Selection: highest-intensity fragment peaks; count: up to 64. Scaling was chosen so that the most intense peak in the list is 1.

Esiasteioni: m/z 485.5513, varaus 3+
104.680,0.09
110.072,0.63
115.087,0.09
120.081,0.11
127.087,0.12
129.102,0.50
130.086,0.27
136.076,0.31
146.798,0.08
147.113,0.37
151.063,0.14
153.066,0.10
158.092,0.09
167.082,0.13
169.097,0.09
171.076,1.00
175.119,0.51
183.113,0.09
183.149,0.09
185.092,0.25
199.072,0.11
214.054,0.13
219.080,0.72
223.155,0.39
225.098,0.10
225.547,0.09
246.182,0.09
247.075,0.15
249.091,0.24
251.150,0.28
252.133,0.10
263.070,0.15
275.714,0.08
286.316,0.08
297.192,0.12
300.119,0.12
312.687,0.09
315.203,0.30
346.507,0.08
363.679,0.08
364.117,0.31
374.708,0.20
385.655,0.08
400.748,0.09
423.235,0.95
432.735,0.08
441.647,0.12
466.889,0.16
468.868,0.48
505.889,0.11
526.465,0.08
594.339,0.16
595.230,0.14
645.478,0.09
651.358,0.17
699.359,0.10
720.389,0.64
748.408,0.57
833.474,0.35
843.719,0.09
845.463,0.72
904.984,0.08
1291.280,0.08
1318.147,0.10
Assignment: DM(ox)TMDPPGPHNVK
Confidence: fairly confident
Could also be: DMTM(ox)DPPGPHNVK - doubtful
The doubt is over which residue is modified.
Modifications: oxidation on M2
Molecular formula: C60H95N17O21S2
Theoretical neutral mass: 1453.6330 Da
Mass error: -0.6 ppm
Matched intensity: 37%
Bonds covered: 8 of 12
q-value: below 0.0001
Observed mass: 1453.632 Da
Order not fixed by the main ion series: D1-M2, M4-D5, P9-N11
Peak annotations under the best match:
104.680,0.09 "?"
110.072,0.63 "immonium H"
115.087,0.09 "?"
120.081,0.11 "?"
127.087,0.12 "?"
129.102,0.50 "y1-H2O"
130.086,0.27 "y1-NH3"
136.076,0.31 "?"
146.798,0.08 "?"
147.113,0.37 "y1"
151.063,0.14 "?"
153.066,0.10 "?"
158.092,0.09 "?"
167.082,0.13 "?"
169.097,0.09 "?"
171.076,1.00 "?"
175.119,0.51 "?"
183.113,0.09 "?"
183.149,0.09 "?"
185.092,0.25 "?"
199.072,0.11 "b2-CH4SO"
214.054,0.13 "?"
219.080,0.72 "?"
223.155,0.39 "?"
225.098,0.10 "?"
225.547,0.09 "?"
246.182,0.09 "y2"
247.075,0.15 "?"
249.091,0.24 "?"
251.150,0.28 "?"
252.133,0.10 "PPG internal"
263.070,0.15 "b2"
275.714,0.08 "?"
286.316,0.08 "?"
297.192,0.12 "?"
300.119,0.12 "b3-CH4SO"
312.687,0.09 "?"
315.203,0.30 "?"
346.507,0.08 "?"
363.679,0.08 "?"
364.117,0.31 "b3"
374.708,0.20 "y7++"
385.655,0.08 "?"
400.748,0.09 "?"
423.235,0.95 "y8++"
432.735,0.08 "?"
441.647,0.12 "?"
466.889,0.16 "?"
468.868,0.48 "?"
505.889,0.11 "?"
526.465,0.08 "?"
594.339,0.16 "y5"
595.230,0.14 "?"
645.478,0.09 "?"
651.358,0.17 "y6"
699.359,0.10 "?"
720.389,0.64 "?"
748.408,0.57 "y7"
833.474,0.35 "?"
843.719,0.09 "?"
845.463,0.72 "y8"
904.984,0.08 "?"
1291.280,0.08 "?"
1318.147,0.10 "?"

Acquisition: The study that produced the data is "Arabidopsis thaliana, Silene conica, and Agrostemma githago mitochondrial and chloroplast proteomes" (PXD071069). Sample details: organism: Arabidopsis thaliana; strain: Col-0; material: purified chloroplasts from rosette leaves; time: about 9 weeks after sowing; medium: potting mix, short day (10 h light); extract: PreOmics iST lysis, S-trap tryptic digest. Proteins were proteolysed with trypsin. Spectra were recorded on Q Exactive HF using HCD fragmentation.